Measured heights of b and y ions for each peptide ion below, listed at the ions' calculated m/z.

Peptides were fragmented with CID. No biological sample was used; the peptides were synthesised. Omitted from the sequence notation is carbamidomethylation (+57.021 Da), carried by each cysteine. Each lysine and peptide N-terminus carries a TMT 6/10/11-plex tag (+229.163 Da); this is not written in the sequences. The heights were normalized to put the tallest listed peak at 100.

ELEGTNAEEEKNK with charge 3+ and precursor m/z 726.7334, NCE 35
359.213; 36% = b1
376.276; 18% = y1
424.292; 14% = y3^2
472.297; 36% = b2
488.813; 18% = y4^2
490.319; 32% = y2
553.335; 64% = y5^2
601.339; 45% = b3
617.856; 32% = y6^2
658.361; 27% = b4
710.396; 100% = y8^2
759.409; 14% = b5
789.430; 77% = y10^2
844.941; 55% = b11^2
847.577; 18% = y3
853.952; 55% = y11^2
873.452; 14% = b6
901.962; 55% = b12^2
910.494; 86% = y12^2
944.489; 14% = b7
976.619; 32% = y4
1073.531; 27% = b8
1419.784; 5% = y8

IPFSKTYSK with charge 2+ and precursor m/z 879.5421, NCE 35
343.254; 21% = b1
376.276; 5% = y1
463.308; 3% = y2
586.358; 3% = y6^2
587.375; 3% = b3
626.371; 4% = y3
648.392; 1% = b7^2
691.908; 1% = b8^2
708.419; 100% = y8^2
727.419; 6% = y4
1031.665; 2% = b5
1084.677; 2% = y5
1132.713; 2% = b6
1171.709; 3% = y6
1295.776; 2% = b7
1318.777; 1% = y7
1382.808; 2% = b8
1415.830; 66% = y8

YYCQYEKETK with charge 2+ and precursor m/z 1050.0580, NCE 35
376.276; 21% = y1
393.234; 26% = b1
477.323; 43% = y2
546.837; 1% = y5^2
556.297; 25% = b2
606.366; 17% = y3
628.369; 4% = y6^2
692.398; 3% = y7^2
716.328; 22% = b3
747.379; 10% = b7^2
772.413; 16% = y8^2
811.900; 42% = b8^2
844.386; 29% = b4
853.945; 70% = y9^2
862.424; 22% = b9^2
963.624; 100% = y4
1007.449; 30% = b5
1092.667; 27% = y5
1136.492; 68% = b6
1255.730; 35% = y6
1383.788; 15% = y7
1493.750; 21% = b7
1543.819; 31% = y8
1622.792; 44% = b8
1706.882; 35% = y9
1723.840; 12% = b9

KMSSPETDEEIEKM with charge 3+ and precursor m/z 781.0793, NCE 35
359.738; 1% = b2^2
403.254; 2% = b3^2
446.770; 3% = b4^2
507.316; 6% = y2
559.818; 7% = b6^2
587.428; 2% = b1
610.341; 3% = b7^2
612.305; 3% = y8^2
636.359; 9% = y3
667.855; 24% = b8^2
676.826; 1% = y9^2
718.469; 3% = b2
725.353; 2% = y10^2
732.376; 18% = b9^2
749.443; 100% = y4
796.898; 16% = b10^2
853.440; 7% = b11^2
878.485; 3% = y5
892.533; 3% = b4
917.961; 7% = b12^2
989.585; 1% = b5
1007.528; 6% = y6
1122.555; 2% = y7
1223.603; 2% = y8
1449.698; 1% = y10

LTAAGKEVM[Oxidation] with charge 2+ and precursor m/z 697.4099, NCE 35
265.122; 2% = y2
343.254; 9% = b1
376.215; 1% = y4^2
444.302; 6% = b2
500.831; 8% = b6^2
515.339; 8% = b3
565.353; 41% = b7^2
586.376; 8% = b4
614.887; 100% = b8^2
643.398; 12% = b5
751.422; 1% = y4
808.444; 5% = y5
879.481; 5% = y6
950.518; 4% = y7
1000.656; 2% = b6
1051.566; 11% = y8
1129.698; 3% = b7
1228.767; 3% = b8

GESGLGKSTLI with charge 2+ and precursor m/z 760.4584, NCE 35
287.192; 2% = b1
416.234; 13% = b2
503.266; 5% = b3
544.329; 27% = b7^2
552.845; 1% = y9^2
560.288; 6% = b4
587.845; 19% = b8^2
638.369; 63% = b9^2
673.372; 15% = b5
694.911; 100% = b10^2
730.393; 5% = b6
790.524; 3% = y5
847.545; 15% = y6
960.629; 3% = y7
1017.651; 8% = y8
1087.651; 2% = b7
1104.683; 17% = y9
1233.725; 4% = y10

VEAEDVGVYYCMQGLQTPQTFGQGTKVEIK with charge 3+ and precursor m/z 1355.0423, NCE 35
376.276; 3% = y1
458.281; 7% = b2
489.360; 9% = y2
529.318; 6% = b3
537.868; 1% = y5^2
588.392; 3% = y6^2
616.903; 4% = y7^2
618.402; 12% = y3
658.361; 12% = b4
680.932; 1% = y8^2
709.443; 12% = y9^2
717.471; 12% = y4
773.388; 57% = b5
782.977; 9% = y10^2
833.501; 12% = y11^2
872.456; 26% = b6
897.530; 4% = y12^2
929.478; 33% = b7
946.056; 100% = y13^2
996.580; 32% = y14^2
1028.546; 59% = b8
1060.609; 25% = y15^2
1074.729; 9% = y5
1117.151; 16% = y16^2
1145.662; 39% = y17^2
1175.776; 13% = y6
1191.609; 45% = b9
1209.692; 17% = y18^2
1232.798; 20% = y7
1275.212; 17% = y19^2
1417.878; 28% = y9
1436.759; 19% = y21^2
1514.703; 14% = b11
1518.290; 29% = y22^2
1564.946; 17% = y10
1567.825; 13% = y23^2
1596.335; 38% = y24^2
1645.744; 55% = b12
1665.994; 10% = y11
1673.828; 9% = b26^2
1703.383; 13% = y26^2
1723.362; 6% = b27^2
1767.904; 4% = y27^2
1773.802; 23% = b13
1787.884; 19% = b28^2
1794.053; 3% = y12
1803.423; 9% = y28^2
1830.824; 13% = b14
1844.426; 10% = b29^2
1867.944; 25% = y29^2
1891.105; 49% = y13
1943.908; 17% = b15
1992.153; 14% = y14

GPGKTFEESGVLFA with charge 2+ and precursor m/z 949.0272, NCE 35
588.345; 4% = b7^2
652.866; 10% = b8^2
696.382; 7% = b9^2
724.893; 42% = b10^2
774.427; 78% = b11^2
798.524; 3% = b4
805.935; 2% = y13^2
830.969; 100% = b12^2
851.415; 2% = y8
899.571; 4% = b5
904.503; 54% = b13^2
1046.640; 1% = b6
1175.682; 2% = b7
1304.725; 2% = b8

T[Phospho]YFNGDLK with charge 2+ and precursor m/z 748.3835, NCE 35
331.208; 3% = y4^2
376.276; 17% = y1
388.229; 1% = y5^2
411.184; 20% = b1
489.360; 100% = y2
543.295; 1% = y7^2
574.248; 3% = b2
604.387; 4% = y3
661.408; 15% = y4
721.316; 13% = b3
775.451; 17% = y5
835.359; 13% = b4
892.380; 3% = b5
922.520; 23% = y6
1007.407; 56% = b6
1085.583; 53% = y7
1120.491; 8% = b7

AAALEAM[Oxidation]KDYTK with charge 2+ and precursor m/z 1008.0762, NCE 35
301.207; 5% = b1
372.244; 9% = b2
376.276; 18% = y1
443.282; 15% = b3
477.323; 10% = y2
556.366; 18% = b4
630.357; 2% = y6^2
640.387; 100% = y3
665.876; 8% = y7^2
685.408; 27% = b5
688.386; 11% = b9^2
730.397; 2% = y8^2
755.414; 22% = y4
756.445; 18% = b6
769.918; 5% = b10^2
786.939; 4% = y9^2
820.442; 14% = b11^2
822.458; 5% = y10^2
857.976; 6% = y11^2
903.481; 7% = b7
1112.672; 11% = y5
1259.707; 9% = y6
1260.739; 10% = b8
1330.744; 12% = y7
1375.766; 61% = b9
1459.787; 7% = y8
1538.829; 5% = b10
1572.871; 3% = y9
1639.877; 8% = b11
1643.908; 3% = y10
1714.945; 3% = y11